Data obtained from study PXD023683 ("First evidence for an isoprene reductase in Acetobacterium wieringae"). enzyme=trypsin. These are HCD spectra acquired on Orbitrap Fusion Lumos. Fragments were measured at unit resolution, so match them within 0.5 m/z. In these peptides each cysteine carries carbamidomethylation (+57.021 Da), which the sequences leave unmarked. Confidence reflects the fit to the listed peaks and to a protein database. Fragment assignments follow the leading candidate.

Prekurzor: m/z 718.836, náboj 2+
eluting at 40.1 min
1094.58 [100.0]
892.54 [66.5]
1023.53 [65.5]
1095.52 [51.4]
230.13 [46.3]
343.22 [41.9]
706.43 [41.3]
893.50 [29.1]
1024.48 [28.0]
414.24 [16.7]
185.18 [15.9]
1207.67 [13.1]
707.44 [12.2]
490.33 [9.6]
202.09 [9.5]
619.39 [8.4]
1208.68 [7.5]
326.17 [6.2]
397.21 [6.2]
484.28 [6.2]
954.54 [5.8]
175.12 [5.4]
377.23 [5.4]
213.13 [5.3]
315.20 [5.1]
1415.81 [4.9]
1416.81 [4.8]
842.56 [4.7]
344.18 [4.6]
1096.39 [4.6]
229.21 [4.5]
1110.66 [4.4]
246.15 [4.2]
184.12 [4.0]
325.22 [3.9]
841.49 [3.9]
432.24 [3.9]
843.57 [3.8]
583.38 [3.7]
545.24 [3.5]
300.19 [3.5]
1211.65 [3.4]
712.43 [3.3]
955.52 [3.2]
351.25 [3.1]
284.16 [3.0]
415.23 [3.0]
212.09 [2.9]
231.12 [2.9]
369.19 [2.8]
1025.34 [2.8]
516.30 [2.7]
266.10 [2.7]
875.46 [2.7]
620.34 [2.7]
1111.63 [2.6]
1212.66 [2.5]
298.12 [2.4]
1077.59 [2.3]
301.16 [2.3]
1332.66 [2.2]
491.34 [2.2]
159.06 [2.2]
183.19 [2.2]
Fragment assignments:
175.12 y1
246.15 y2
377.23 y3
490.33 y4
619.39 y5
706.43 y6
892.54 y7
1023.53 y8
1094.58 y9
1207.67 y10
230.13 b2
343.22 b3
414.24 b4
545.24 b5
229.21 y2-NH3
875.46 y7-NH3
1077.59 y9-NH3
212.09 b2-H2O
213.13 b2-NH3
325.22 b3-H2O
326.17 b3-NH3
397.21 b4-NH3
202.09 a2
315.20 a3
159.06 immonium W
415.23 b4 isotope
491.34 y4 isotope
620.34 y5 isotope
707.44 y6 isotope
893.50 y7 isotope
1024.48 y8 isotope
1095.52 y9 isotope
1208.68 y10 isotope
Interpretation: NDIAMWSELMAR
Probability: 0.99
Modifications: none | Chemical formula: C61H97N17O19S2 | Calculated monoisotopic mass: 1435.6588 Da | Bond coverage: 10 of 11 | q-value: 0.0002 | Precursor neutral mass: 1435.657 Da | Order not fixed by the main ion series: N1-D2